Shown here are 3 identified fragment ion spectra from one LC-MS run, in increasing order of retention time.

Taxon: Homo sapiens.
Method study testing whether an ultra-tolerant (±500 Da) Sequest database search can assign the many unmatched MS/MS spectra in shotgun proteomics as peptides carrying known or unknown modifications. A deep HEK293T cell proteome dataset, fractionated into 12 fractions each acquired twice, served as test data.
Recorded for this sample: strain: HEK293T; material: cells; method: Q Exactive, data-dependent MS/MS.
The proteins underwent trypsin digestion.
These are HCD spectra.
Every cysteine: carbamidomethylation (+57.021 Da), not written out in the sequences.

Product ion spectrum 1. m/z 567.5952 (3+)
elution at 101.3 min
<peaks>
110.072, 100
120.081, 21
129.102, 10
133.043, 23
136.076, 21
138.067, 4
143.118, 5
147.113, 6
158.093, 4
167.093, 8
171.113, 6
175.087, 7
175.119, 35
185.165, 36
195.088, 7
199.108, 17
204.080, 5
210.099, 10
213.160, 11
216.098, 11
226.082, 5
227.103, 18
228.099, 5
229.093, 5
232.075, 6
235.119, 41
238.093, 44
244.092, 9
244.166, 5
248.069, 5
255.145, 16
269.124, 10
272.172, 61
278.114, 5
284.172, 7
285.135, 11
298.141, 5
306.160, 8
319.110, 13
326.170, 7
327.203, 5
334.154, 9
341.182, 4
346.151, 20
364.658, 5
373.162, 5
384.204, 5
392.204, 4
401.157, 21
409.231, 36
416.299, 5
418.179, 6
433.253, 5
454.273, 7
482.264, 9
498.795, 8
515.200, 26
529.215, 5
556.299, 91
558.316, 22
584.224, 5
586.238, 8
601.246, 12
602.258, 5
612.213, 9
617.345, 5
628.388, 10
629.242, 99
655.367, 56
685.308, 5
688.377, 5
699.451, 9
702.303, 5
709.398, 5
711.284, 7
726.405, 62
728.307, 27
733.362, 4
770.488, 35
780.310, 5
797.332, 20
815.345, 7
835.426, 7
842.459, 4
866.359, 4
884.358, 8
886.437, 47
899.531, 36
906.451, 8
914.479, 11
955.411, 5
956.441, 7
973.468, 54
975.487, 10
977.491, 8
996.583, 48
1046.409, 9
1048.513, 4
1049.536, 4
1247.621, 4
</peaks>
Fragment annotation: y1 = 175.119 | y2 = 272.172 | y3 = 409.231 | y4 = 556.299 | y5 = 655.367 | y6 = 726.405 | y7 = 886.437 | y8 = 973.468 | b2 = 238.093 | b3 = 401.157 | b4 = 515.200 | b5 = 629.242 | b6 = 728.307 | b6^2 = 364.658 | b7 = 815.345 | b9 = 1046.409 | y1-NH3 = 158.093 | y2-NH3 = 255.145 | y3-NH3 = 392.204 | y8-NH3 = 956.441 | b5-NH3 = 612.213 | b6-NH3 = 711.284 | b7-H2O = 797.332 | a2 = 210.099 | a3 = 373.162 | a5 = 601.246 | internal AV-CO = 143.118 | internal AV = 171.113 | internal CA-CO = 204.080 | internal NN = 229.093 | internal CA = 232.075 | internal HP = 235.119 | internal SC = 248.069 | internal YN = 278.114 | internal FH = 285.135 | internal SCA = 319.110 | internal VFH = 384.204 | internal HYNN = 529.215 | H immonium = 110.072 | F immonium = 120.081 | C(cam) immonium = 133.043 | Y immonium = 136.076
Potential peptides:
1. [Carbamyl]-GHYNNVSCAVFHPR	near certain, 99%
Formula: C73H105N25O21S; Precursor mass error: +0.0 ppm; Matched intensity: 65%

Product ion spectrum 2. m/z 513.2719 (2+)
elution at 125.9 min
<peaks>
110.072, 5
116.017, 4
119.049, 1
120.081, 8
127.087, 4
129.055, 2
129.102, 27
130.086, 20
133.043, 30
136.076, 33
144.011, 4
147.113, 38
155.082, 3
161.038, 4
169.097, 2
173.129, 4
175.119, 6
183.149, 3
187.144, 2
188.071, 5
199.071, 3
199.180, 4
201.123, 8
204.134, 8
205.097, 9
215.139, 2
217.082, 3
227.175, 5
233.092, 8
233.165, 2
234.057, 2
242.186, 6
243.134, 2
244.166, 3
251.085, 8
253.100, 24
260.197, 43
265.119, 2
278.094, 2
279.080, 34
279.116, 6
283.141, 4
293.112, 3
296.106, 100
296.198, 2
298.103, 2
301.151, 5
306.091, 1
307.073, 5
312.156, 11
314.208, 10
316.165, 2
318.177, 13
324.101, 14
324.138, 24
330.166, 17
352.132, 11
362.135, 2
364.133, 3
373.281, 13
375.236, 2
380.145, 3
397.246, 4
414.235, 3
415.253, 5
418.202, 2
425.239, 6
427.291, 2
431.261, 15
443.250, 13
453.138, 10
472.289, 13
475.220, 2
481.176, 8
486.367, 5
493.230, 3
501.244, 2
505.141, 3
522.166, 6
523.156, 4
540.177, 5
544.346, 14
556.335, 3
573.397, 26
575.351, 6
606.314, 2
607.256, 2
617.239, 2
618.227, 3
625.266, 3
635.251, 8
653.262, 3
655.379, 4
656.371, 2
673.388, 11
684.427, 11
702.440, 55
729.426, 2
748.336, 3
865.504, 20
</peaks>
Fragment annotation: y1 = 147.113 | y2 = 260.197 | y3 = 373.281 | y4 = 486.367 | y5 = 573.397 | y6 = 702.440 | y7 = 865.504 | b2 = 324.101 | b4 = 540.177 | b5 = 653.262 | y1-H2O = 129.102 | y1-NH3 = 130.086 | y2-H2O = 242.186 | y6-H2O = 684.427 | b2-H2O = 306.091 | b4-H2O = 522.166 | b5-H2O = 635.251 | b6-H2O = 748.336 | a1 = 133.043 | a2 = 296.106 | a5 = 625.266 | internal SL-CO = 173.129 | internal ES-H2O = 199.071 | internal LI-CO = 199.180 | internal SL = 201.123 | internal ES = 217.082 | internal LI = 227.175 | internal YE-CO = 265.119 | internal YE = 293.112 | internal SLI-H2O = 296.198 | internal ESL-H2O = 312.156 | internal SLI = 314.208 | internal ESL = 330.166 | internal YES-H2O = 362.135 | internal YES = 380.145 | internal SLIL = 427.291 | internal ESLI = 443.250 | internal YESL = 493.230 | Y immonium = 136.076
Potential peptides:
1. CYESLILK	near certain, 99%
Formula: C46H76N10O14S; Precursor mass error: +2.9 ppm; Matched intensity: 61%

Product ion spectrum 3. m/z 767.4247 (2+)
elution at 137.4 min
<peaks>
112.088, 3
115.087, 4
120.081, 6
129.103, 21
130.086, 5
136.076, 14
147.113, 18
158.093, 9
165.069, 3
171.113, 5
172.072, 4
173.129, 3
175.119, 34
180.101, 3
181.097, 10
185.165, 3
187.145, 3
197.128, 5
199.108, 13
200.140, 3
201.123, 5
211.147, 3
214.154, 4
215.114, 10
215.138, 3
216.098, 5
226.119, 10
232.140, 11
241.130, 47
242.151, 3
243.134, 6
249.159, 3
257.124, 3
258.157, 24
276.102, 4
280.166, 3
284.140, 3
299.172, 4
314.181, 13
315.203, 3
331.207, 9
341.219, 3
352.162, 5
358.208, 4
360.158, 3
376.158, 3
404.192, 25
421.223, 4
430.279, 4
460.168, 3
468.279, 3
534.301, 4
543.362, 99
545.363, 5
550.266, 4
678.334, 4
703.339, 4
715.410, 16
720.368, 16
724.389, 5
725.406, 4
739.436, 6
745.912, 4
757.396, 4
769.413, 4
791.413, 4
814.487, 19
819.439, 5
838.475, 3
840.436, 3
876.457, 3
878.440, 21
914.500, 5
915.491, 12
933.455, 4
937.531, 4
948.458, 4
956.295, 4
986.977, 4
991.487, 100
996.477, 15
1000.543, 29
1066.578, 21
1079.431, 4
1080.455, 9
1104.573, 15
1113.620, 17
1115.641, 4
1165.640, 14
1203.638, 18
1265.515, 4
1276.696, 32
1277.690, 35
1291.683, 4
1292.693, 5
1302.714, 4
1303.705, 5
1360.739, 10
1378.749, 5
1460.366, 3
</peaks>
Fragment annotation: y1 = 175.119 | y2 = 232.140 | y3 = 331.207 | y4 = 430.279 | y5 = 543.362 | y7 = 715.410 | y7^2 = 358.208 | y8 = 814.487 | y10 = 1000.543 | y11 = 1113.620 | y12 = 1276.696 | b2 = 258.157 | b3 = 421.223 | b4 = 534.301 | b6 = 720.368 | b7 = 819.439 | b8 = 876.457 | b9 = 991.487 | b10 = 1104.573 | b11 = 1203.638 | b12 = 1302.714 | y1-NH3 = 158.093 | y2-NH3 = 215.114 | y3-NH3 = 314.181 | b2-NH3 = 241.130 | b3-NH3 = 404.192 | b6-NH3 = 703.339 | internal IG = 171.113 | R-NH3 immonium = 112.088 | Y immonium = 136.076 | y12+i = 1277.690
Potential peptides:
1. TRYIGEVGDIVVGR	near certain, 99%
Formula: C67H112N20O21; Precursor mass error: +2.4 ppm; Matched intensity: 61%